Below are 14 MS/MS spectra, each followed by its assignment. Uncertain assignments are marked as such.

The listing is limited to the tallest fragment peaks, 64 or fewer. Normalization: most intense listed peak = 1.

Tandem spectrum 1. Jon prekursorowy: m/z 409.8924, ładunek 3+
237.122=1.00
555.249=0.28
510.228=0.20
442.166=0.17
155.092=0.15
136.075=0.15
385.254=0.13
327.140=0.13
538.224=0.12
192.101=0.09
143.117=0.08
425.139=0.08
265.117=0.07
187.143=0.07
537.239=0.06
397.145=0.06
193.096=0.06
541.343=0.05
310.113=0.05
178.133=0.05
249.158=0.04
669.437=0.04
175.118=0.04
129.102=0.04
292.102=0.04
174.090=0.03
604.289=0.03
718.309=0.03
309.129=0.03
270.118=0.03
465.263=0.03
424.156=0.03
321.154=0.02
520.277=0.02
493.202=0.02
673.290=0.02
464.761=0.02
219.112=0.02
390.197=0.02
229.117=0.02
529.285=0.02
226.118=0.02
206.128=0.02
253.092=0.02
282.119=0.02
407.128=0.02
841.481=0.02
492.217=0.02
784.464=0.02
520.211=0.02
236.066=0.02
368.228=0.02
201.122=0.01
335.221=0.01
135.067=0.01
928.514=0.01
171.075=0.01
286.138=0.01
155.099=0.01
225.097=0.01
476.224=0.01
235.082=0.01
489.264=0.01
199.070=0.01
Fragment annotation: 143.117 -> a2, 175.118 -> y1, 335.221 -> y5²⁺, 368.228 -> y3-NH3, 385.254 -> y3, 464.761 -> y8²⁺, 465.263 -> y8²⁺ iso1, 520.277 -> y9-H2O²⁺, 529.285 -> y9²⁺, 541.343 -> y4, 669.437 -> y5, 784.464 -> y6, 841.481 -> y7, 928.514 -> y8
Peptide: AVESGDKK[Formyl]PLR
Confidence in the match: about even
Runners-up: none

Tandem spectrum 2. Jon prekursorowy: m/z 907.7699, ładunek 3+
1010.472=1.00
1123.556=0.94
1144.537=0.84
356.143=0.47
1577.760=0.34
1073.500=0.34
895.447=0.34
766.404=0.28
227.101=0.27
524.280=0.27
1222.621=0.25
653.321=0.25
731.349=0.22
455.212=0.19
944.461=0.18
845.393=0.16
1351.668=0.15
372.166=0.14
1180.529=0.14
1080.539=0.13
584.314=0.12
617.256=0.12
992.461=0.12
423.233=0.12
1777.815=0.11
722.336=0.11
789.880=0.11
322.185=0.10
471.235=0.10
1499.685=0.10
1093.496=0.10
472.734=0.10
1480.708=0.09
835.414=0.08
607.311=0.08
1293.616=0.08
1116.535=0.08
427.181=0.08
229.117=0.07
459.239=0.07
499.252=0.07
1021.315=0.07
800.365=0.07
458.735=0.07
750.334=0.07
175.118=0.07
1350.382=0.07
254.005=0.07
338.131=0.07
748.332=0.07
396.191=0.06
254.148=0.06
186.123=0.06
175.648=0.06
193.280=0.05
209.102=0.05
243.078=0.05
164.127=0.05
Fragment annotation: 175.118 -> y1, 209.102 -> b2, 227.101 -> internal PQ[Deamidated], 229.117 -> internal VE, 322.185 -> y2, 338.131 -> internal PQ[Deamidated]E-H2O, 356.143 -> internal PQ[Deamidated]E, 372.166 -> b3, 423.233 -> y3, 427.181 -> internal EAPQ[Deamidated], 455.212 -> internal PQ[Deamidated]EV, 471.235 -> b4, 472.734 -> b8²⁺, 524.280 -> y4, 584.314 -> b5, 653.321 -> y5, 731.349 -> b6, 750.334 -> b13²⁺, 766.404 -> y6, 845.393 -> b7, 895.447 -> y7, 944.461 -> b8, 992.461 -> y8-H2O, 1010.472 -> y8, 1073.500 -> b9, 1080.539 -> b10-CH4SO, 1123.556 -> y9, 1144.537 -> b10, 1222.621 -> y10, 1351.668 -> y11, 1480.708 -> y12, 1499.685 -> b13, 1577.760 -> y13
Peptide: AHYVLM[Oxidation]NVEAPQ[Deamidated]EVIDELETTFR
Confidence in the match: almost certain
Runners-up: none
PTMs: oxidation on M6 and deamidation on Q12
Matched intensity: 80%
Order not shown by the fragments: A1-H2

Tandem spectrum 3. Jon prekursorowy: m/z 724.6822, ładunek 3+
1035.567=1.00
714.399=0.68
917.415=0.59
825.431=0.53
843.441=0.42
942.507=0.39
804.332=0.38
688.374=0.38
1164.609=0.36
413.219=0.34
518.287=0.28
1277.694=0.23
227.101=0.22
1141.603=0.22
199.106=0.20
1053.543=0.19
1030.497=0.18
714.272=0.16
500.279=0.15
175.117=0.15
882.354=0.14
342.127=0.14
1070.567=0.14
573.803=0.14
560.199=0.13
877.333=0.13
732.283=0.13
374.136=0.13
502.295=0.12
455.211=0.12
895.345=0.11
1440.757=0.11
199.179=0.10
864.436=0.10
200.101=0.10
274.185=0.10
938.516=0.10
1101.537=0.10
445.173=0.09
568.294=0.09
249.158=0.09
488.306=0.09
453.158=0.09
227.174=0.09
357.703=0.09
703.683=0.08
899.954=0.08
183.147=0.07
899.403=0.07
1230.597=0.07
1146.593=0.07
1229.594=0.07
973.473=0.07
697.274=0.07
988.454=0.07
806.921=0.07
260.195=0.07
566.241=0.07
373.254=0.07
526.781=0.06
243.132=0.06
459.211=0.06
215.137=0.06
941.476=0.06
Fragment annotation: 175.117 -> y1, 199.106 -> a2, 215.137 -> internal IE-CO, 227.101 -> b2, 243.132 -> internal IE, 274.185 -> y2, 373.254 -> y3, 374.136 -> b3, 413.219 -> y6²⁺, 445.173 -> b4, 502.295 -> y4, 518.287 -> y8²⁺, 560.199 -> b5, 573.803 -> y9-H2O²⁺, 688.374 -> y5, 714.272 -> b7-H2O, 732.283 -> b7, 806.921 -> y13²⁺, 825.431 -> y6, 864.436 -> y14²⁺, 877.333 -> b8-H2O, 895.345 -> b8, 899.954 -> y15²⁺, 938.516 -> y7, 941.476 -> y16-CH4SO²⁺, 973.473 -> y16²⁺, 1035.567 -> y8, 1146.593 -> y9-H2O, 1164.609 -> y9, 1277.694 -> y10, 1440.757 -> y11
Peptide: PEM[Oxidation]ADATYIEPIHWEVVR
Confidence in the match: almost certain
Runners-up: none
PTMs: oxidation on M3
Matched intensity: 52%
Order not shown by the fragments: P1-E2, A6-T7

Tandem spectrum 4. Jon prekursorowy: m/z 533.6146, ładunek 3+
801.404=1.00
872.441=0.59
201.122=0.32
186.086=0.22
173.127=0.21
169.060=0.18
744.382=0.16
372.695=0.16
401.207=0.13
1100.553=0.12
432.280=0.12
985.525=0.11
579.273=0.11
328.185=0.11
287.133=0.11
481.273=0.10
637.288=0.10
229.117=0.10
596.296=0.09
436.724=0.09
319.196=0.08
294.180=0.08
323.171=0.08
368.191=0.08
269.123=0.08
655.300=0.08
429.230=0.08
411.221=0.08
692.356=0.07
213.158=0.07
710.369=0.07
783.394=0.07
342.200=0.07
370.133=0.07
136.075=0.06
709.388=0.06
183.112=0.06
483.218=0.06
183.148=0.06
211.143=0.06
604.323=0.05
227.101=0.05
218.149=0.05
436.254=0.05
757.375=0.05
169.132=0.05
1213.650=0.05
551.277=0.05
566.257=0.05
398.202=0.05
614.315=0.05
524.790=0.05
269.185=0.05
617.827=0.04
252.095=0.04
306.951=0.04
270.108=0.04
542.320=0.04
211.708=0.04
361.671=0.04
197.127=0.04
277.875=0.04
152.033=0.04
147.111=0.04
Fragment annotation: 147.111 -> y1, 169.060 -> b2-NH3, 186.086 -> b2, 201.122 -> y2-NH3, 213.158 -> internal VL, 218.149 -> y2, 229.117 -> internal LD, 269.123 -> b3-H2O, 270.108 -> b3-NH3, 287.133 -> b3, 319.196 -> y3, 328.185 -> internal VLD, 342.200 -> internal LDL, 368.191 -> b4-H2O, 372.695 -> y8²⁺, 401.207 -> y9²⁺, 429.230 -> internal TVLD, 432.280 -> y4, 436.724 -> y10²⁺, 481.273 -> b5-H2O, 596.296 -> b6-H2O, 604.323 -> y6, 614.315 -> b6, 709.388 -> b7-H2O, 710.369 -> b7-NH3, 744.382 -> y8, 783.394 -> y9-H2O, 801.404 -> y9, 872.441 -> y10, 985.525 -> y11, 1100.553 -> y12
Peptide: GQTVLDLAGGT[Dehydrated]GDLTAK
Confidence in the match: highly likely
Runners-up: none
PTMs: dehydration on T11
Matched intensity: 69%
Order not shown by the fragments: G1-Q2, V4-L5, G10-T11, G12-D13

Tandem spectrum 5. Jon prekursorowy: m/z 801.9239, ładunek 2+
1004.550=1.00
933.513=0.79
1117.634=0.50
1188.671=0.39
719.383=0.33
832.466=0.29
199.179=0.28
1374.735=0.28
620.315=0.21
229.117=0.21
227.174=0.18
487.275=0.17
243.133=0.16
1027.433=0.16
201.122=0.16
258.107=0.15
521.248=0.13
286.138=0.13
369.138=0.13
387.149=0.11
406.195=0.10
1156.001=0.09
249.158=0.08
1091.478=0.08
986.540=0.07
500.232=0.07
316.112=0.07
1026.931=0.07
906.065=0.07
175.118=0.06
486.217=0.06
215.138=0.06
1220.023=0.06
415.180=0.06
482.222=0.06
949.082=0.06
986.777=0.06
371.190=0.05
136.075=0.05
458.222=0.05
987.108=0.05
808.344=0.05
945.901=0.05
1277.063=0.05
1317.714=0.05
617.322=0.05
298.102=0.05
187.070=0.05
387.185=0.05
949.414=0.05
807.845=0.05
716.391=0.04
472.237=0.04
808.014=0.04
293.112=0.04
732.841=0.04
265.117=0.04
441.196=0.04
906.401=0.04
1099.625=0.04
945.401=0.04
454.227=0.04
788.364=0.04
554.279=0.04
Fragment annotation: 175.118 -> y1, 187.070 -> internal EG, 201.122 -> a2, 215.138 -> internal TL, 229.117 -> b2, 258.107 -> internal GEA, 286.138 -> b3, 298.102 -> internal EGE-H2O, 316.112 -> internal EGE, 371.190 -> internal GEAL, 387.149 -> internal EGEA, 387.185 -> a4, 415.180 -> b4, 458.222 -> a5, 486.217 -> b5, 521.248 -> y4, 620.315 -> y5, 719.383 -> y6, 832.466 -> y7, 933.513 -> y8, 986.540 -> y9-H2O, 1004.550 -> y9, 1099.625 -> y10-H2O, 1117.634 -> y10, 1188.671 -> y11, 1317.714 -> y12, 1374.735 -> y13
Peptide: VEGEALATLVVNTMR
Confidence in the match: almost certain
Runners-up: none
PTMs: none
Matched intensity: 66%
Order not shown by the fragments: V1-E2, N12-M14

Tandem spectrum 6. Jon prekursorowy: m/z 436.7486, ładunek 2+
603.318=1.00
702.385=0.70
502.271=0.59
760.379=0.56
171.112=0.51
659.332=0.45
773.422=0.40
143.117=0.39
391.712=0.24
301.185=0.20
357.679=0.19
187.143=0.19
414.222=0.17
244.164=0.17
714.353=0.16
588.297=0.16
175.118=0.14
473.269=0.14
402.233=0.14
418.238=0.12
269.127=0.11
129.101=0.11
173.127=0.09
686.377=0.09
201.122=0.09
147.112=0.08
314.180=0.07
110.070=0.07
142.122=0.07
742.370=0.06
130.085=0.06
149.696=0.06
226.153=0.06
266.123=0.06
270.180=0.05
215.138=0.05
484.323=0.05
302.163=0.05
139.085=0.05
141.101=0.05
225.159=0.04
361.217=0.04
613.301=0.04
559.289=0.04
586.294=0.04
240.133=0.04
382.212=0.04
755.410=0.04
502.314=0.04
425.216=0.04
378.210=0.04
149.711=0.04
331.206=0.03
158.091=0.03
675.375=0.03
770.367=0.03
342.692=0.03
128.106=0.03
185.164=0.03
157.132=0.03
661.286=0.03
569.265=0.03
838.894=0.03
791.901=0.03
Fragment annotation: 143.117 -> a2, 158.091 -> y1-NH3, 171.112 -> b2, 173.127 -> internal VT-CO, 175.118 -> y1, 201.122 -> internal VT, 270.180 -> b3, 302.163 -> y5²⁺, 314.180 -> y2-NH3, 331.206 -> y2, 342.692 -> y6-H2O²⁺, 378.210 -> y7-H2O²⁺, 502.271 -> y4, 586.294 -> y5-NH3, 603.318 -> y5, 702.385 -> y6, 755.410 -> y7-H2O, 773.422 -> y7
Peptide: VAVTGNK[Formyl]R
Confidence in the match: highly likely
Runners-up: none
PTMs: formylation on K7
Matched intensity: 49%
Order not shown by the fragments: G5-N6

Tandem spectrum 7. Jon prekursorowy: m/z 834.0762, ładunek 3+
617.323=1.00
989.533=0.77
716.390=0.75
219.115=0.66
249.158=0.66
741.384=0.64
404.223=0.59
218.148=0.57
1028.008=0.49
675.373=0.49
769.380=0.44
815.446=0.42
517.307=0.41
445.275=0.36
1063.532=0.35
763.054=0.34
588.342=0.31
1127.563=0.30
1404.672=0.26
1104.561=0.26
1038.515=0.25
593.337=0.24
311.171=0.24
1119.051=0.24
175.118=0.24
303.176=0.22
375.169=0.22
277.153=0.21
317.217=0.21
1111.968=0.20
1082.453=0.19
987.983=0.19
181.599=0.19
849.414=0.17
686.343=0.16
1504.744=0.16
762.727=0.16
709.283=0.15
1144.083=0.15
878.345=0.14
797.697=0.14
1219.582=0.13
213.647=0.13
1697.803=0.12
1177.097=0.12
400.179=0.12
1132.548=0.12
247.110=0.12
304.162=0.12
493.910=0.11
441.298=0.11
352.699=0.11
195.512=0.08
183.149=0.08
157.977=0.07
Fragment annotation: 175.118 -> y1, 219.115 -> a2, 247.110 -> b2, 311.171 -> b3-CH4SO, 375.169 -> b3, 400.179 -> internal VNAD, 593.337 -> y5, 675.373 -> y6-NH3, 849.414 -> y15²⁺, 989.533 -> y9, 1028.008 -> y18²⁺, 1063.532 -> y19²⁺, 1104.561 -> y10, 1119.051 -> y20-NH3²⁺, 1127.563 -> y20²⁺, 1177.097 -> y21²⁺, 1219.582 -> y11, 1404.672 -> y13, 1697.803 -> y15
Peptide: M[Oxidation]VQAPIFH[Carbamidomethyl]VNADDPEAVAFVTR
Confidence in the match: more likely than not
Runners-up: none

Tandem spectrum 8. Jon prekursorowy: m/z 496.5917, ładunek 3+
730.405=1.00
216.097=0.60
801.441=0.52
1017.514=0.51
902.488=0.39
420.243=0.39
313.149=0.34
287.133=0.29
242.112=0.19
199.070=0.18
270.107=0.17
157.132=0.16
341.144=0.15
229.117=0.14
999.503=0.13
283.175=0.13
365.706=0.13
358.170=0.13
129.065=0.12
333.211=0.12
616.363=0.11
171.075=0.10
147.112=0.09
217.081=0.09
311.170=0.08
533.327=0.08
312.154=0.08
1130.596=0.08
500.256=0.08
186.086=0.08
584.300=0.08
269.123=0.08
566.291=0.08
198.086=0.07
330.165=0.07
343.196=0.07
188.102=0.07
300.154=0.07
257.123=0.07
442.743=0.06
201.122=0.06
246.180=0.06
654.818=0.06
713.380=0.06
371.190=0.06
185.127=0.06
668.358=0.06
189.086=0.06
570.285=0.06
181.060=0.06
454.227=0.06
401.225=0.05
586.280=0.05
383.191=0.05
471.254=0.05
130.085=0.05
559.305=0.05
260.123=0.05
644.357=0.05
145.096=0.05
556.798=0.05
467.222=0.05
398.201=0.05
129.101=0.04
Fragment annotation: 129.101 -> y1-H2O, 130.085 -> y1-NH3, 147.112 -> y1, 157.132 -> internal AL-CO, 185.127 -> internal AL, 186.086 -> internal NA, 188.102 -> a2, 189.086 -> internal DT-CO, 198.086 -> b2-H2O, 199.070 -> b2-NH3, 201.122 -> internal IS, 216.097 -> b2, 217.081 -> internal DT, 229.117 -> internal LD, 246.180 -> y2, 257.123 -> internal NAA, 269.123 -> b3-H2O, 270.107 -> b3-NH3, 287.133 -> b3, 300.154 -> internal ALD, 311.170 -> internal NT[Dehydrated]I, 312.154 -> internal LDT-H2O, 330.165 -> internal LDT, 333.211 -> y3, 341.144 -> b4-NH3, 358.170 -> b4, 365.706 -> y7²⁺, 371.190 -> internal AALD, 398.201 -> internal NT[Dehydrated]IS, 401.225 -> y8²⁺, 420.243 -> y4, 442.743 -> y9-H2O²⁺, 454.227 -> b5-NH3, 471.254 -> b5, 500.256 -> y10-H2O²⁺, 533.327 -> y5, 556.798 -> y11-H2O²⁺, 586.280 -> b6, 616.363 -> y6, 713.380 -> y7-NH3, 730.405 -> y7, 801.441 -> y8, 902.488 -> y9, 999.503 -> y10-H2O, 1017.514 -> y10, 1130.596 -> y11
Peptide: TNAALDTANT[Dehydrated]ISSVK
Confidence in the match: highly likely
Runners-up: none
PTMs: dehydration on T10
Matched intensity: 81%
Order not shown by the fragments: T1-N2

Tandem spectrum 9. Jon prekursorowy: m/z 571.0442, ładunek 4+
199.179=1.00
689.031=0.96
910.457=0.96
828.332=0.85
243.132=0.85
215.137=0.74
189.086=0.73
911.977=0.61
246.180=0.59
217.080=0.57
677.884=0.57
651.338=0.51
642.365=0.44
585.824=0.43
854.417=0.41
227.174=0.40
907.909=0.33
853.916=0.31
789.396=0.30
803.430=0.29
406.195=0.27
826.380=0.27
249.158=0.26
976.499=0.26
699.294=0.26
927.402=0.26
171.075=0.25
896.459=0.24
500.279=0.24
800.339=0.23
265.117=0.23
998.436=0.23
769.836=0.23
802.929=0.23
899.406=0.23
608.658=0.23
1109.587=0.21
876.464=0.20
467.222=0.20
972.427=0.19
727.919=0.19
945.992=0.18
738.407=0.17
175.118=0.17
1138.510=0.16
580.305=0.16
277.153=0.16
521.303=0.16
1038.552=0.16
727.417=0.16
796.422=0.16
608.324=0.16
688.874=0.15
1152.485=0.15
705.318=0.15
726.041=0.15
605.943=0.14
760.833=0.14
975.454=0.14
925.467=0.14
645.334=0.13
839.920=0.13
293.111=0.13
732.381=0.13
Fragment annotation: 189.086 -> a2, 215.137 -> internal EL-CO, 217.080 -> b2, 243.132 -> internal EL, 246.180 -> y2, 521.303 -> y9²⁺, 585.824 -> y10²⁺, 608.324 -> y16³⁺, 608.658 -> y16³⁺ iso1, 642.365 -> y11²⁺, 651.338 -> y17³⁺, 677.884 -> y12²⁺, 689.031 -> y18³⁺, 727.417 -> y13²⁺, 727.919 -> y13²⁺ iso1, 800.339 -> a7, 802.929 -> y14²⁺, 803.430 -> y14²⁺ iso1, 828.332 -> b7, 853.916 -> b15²⁺, 854.417 -> b15²⁺ iso1, 876.464 -> y15²⁺, 899.406 -> a8, 911.977 -> y16²⁺, 927.402 -> b8, 976.499 -> y17²⁺, 998.436 -> b9
Peptide: SELEAFEVALENVRPTVEVK with a sodium ion in place of a proton (+21.982 Da); the site is not settled
Confidence in the match: highly likely
Runners-up: none

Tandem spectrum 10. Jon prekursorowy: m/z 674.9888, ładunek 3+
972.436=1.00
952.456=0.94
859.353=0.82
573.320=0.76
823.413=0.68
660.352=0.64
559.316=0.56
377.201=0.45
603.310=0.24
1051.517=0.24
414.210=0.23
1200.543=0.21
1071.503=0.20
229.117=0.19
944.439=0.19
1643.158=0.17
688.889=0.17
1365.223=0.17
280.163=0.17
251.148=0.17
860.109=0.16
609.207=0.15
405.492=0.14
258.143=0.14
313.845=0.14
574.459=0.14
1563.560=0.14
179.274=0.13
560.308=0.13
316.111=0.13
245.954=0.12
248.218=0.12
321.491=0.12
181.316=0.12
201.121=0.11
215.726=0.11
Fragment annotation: 201.121 -> internal VT, 229.117 -> internal DL, 251.148 -> b2, 258.143 -> y2-H2O, 377.201 -> y3, 414.210 -> b3, 573.320 -> y5, 660.352 -> y6, 823.413 -> y7, 859.353 -> b7, 944.439 -> a8, 952.456 -> y8, 972.436 -> b8, 1051.517 -> y9, 1071.503 -> b9, 1200.543 -> b10
Peptide: IHYSQ[Deamidated]NDLVEYSPVTEK
Confidence in the match: about even
Runners-up: IHYSQN[Deamidated]DLVEYSPVTEK (about even)

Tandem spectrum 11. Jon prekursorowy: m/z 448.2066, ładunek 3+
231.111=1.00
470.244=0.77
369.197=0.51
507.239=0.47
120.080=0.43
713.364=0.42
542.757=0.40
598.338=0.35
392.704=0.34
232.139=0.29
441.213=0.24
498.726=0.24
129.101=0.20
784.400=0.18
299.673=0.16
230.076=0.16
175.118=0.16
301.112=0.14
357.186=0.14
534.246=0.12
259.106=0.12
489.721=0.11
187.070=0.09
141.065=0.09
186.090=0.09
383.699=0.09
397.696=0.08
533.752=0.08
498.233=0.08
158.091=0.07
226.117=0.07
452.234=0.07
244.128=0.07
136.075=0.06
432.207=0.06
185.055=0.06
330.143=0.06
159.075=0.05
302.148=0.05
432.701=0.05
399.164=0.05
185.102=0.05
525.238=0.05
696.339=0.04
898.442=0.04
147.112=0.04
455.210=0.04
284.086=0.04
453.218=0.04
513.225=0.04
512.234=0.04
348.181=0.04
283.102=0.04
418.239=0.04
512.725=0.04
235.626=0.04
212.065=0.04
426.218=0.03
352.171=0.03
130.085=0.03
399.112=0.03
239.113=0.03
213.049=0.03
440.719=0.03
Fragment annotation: 120.080 -> F immonium, 158.091 -> y1-NH3, 159.075 -> internal AD-CO, 175.118 -> y1, 185.102 -> y3²⁺, 187.070 -> internal AD, 230.076 -> internal DN, 231.111 -> a2, 232.139 -> y2, 235.626 -> y4²⁺, 239.113 -> internal TH, 244.128 -> internal DK, 259.106 -> b2, 299.673 -> y5²⁺, 301.112 -> internal ADN, 302.148 -> a3, 330.143 -> b3, 348.181 -> y6-H2O²⁺, 352.171 -> y3-NH3, 357.186 -> y6²⁺, 369.197 -> y3, 383.699 -> y7-H2O²⁺, 392.704 -> y7²⁺, 440.719 -> y8-H2O²⁺, 441.213 -> y8-NH3²⁺, 452.234 -> y4-H2O, 453.218 -> y4-NH3, 470.244 -> y4, 498.233 -> y9-H2O²⁺, 498.726 -> y9-NH3²⁺, 507.239 -> y9²⁺, 533.752 -> y10-H2O²⁺, 534.246 -> y10-NH3²⁺, 542.757 -> y10²⁺, 598.338 -> y5, 696.339 -> y6-NH3, 713.364 -> y6, 784.400 -> y7, 898.442 -> y8
Peptide: [Glu->pyro-Glu]-EFADNADKTHGR
Confidence in the match: more likely than not
Runners-up: none

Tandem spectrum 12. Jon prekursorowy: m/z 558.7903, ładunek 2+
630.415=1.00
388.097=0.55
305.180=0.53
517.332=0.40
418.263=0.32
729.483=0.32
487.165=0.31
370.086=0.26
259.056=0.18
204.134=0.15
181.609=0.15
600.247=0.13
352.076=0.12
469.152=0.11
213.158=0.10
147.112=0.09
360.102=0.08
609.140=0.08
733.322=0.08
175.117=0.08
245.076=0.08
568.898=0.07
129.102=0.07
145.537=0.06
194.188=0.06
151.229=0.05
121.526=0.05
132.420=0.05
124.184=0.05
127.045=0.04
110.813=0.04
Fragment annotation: 129.102 -> y1-H2O, 147.112 -> y1, 204.134 -> y2, 213.158 -> internal VI, 245.076 -> internal DE, 259.056 -> b2, 305.180 -> y3, 360.102 -> a3, 370.086 -> b3-H2O, 388.097 -> b3, 418.263 -> y4, 469.152 -> b4-H2O, 487.165 -> b4, 517.332 -> y5, 600.247 -> b5, 630.415 -> y6, 729.483 -> y7
Peptide: [Formyl]-DDEVIVLTGK
Confidence in the match: highly likely
Runners-up: none
PTMs: formylation on the N-terminus
Matched intensity: 83%
Order not shown by the fragments: D1-D2

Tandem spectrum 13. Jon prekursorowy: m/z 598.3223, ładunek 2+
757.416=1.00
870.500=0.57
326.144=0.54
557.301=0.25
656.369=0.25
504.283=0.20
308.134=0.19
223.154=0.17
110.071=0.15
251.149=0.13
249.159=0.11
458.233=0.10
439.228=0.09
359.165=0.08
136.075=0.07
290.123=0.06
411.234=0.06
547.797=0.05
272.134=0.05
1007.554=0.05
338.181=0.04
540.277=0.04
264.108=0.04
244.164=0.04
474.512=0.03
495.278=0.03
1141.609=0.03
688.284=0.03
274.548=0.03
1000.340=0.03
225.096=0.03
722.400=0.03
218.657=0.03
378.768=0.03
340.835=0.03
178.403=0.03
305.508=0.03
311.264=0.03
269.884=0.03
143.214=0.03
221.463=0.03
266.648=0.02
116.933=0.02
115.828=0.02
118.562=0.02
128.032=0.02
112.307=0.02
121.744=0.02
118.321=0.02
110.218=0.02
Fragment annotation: 110.071 -> H immonium, 223.154 -> internal HI-CO, 225.096 -> internal SH, 251.149 -> internal HI, 272.134 -> y2, 308.134 -> b3-H2O, 326.144 -> b3, 338.181 -> internal SHI, 359.165 -> y3, 411.234 -> a4, 439.228 -> b4, 458.233 -> y4, 495.278 -> y9-H2O²⁺, 504.283 -> y9²⁺, 540.277 -> b5, 547.797 -> y10²⁺, 557.301 -> y5, 656.369 -> y6, 757.416 -> y7, 870.500 -> y8, 1007.554 -> y9
Peptide: TSHITVVVSD[Dehydrated]R
Confidence in the match: more likely than not
Runners-up: TSHITVVVS[Dehydrated]DR (less likely)

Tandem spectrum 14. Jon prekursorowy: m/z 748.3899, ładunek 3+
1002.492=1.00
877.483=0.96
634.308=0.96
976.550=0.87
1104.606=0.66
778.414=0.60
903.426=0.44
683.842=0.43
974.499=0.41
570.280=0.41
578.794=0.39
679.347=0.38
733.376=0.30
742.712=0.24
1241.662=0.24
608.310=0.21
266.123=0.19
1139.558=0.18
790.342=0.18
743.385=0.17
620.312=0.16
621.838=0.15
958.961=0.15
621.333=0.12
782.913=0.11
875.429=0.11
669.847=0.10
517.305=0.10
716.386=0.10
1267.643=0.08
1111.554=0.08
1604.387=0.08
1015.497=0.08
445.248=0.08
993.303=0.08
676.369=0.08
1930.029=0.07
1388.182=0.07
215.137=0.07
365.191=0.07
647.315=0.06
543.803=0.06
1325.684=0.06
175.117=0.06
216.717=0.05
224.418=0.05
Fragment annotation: 175.117 -> y1, 266.123 -> internal HQ, 365.191 -> internal VHQ, 445.248 -> y5, 570.280 -> b10²⁺, 608.310 -> y6, 621.333 -> y12²⁺, 621.838 -> y12²⁺ iso1, 634.308 -> b11²⁺, 679.347 -> y7, 683.842 -> b12²⁺, 733.376 -> b13²⁺, 742.712 -> precursor-NH3³⁺, 778.414 -> y8, 782.913 -> b14²⁺, 790.342 -> b7, 875.429 -> a8, 877.483 -> y9, 903.426 -> b8, 974.499 -> a9, 976.550 -> y10, 1002.492 -> b9, 1104.606 -> y11, 1111.554 -> a10, 1139.558 -> b10, 1241.662 -> y12
Peptide: GRDFNEALVHQVVVAYAAGAR
Confidence in the match: almost certain
Runners-up: none
PTMs: none
Matched intensity: 82%
Order not shown by the fragments: G1-A7, A17-A20

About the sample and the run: Protease used: trypsin. Acquisition details: instrument Orbitrap Fusion Lumos, fragmentation HCD.